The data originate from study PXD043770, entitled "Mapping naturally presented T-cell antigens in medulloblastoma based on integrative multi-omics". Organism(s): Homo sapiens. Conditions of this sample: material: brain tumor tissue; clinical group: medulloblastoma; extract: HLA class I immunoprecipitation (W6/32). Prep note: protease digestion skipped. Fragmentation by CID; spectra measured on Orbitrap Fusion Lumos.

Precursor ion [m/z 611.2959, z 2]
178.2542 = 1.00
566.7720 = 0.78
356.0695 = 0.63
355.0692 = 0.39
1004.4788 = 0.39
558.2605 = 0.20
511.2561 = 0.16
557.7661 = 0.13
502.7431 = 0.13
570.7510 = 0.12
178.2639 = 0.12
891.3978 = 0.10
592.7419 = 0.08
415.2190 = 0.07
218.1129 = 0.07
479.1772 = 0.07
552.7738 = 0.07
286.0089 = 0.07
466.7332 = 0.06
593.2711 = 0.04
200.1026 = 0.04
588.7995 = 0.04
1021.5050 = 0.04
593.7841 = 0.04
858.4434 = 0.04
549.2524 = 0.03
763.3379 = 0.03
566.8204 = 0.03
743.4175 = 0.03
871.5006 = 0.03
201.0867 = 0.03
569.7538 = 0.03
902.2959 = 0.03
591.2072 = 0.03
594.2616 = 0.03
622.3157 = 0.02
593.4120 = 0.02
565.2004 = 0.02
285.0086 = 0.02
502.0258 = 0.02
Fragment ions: y2 = 218.1129, y6 = 743.4175, y7 = 858.4434, y8 = 1021.5050, y8(2+) = 511.2561, b2 = 201.0867, b4 = 479.1772, b6 = 763.3379, b7 = 891.3978, b8 = 1004.4788, b8(2+) = 502.7431, b9(2+) = 566.7720, y2-18 = 200.1026, b9-18(2+) = 557.7661, b9-17(2+) = 558.2605
Putative IDs:
- AEYDQRQLQA (99%)
Monoisotopic mass: 1220.5786 Da; Precursor mass error: -1.1 ppm; Matched intensity: 42%; Cleavages seen: 7 of 9; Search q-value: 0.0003; From protein: RNA polymerase II elongation factor ELL (ELL, P55199); Position in protein: 610-619; Neutral mass: 1220.577 Da; Stretches of unproven order: A1-E2, Q5-R6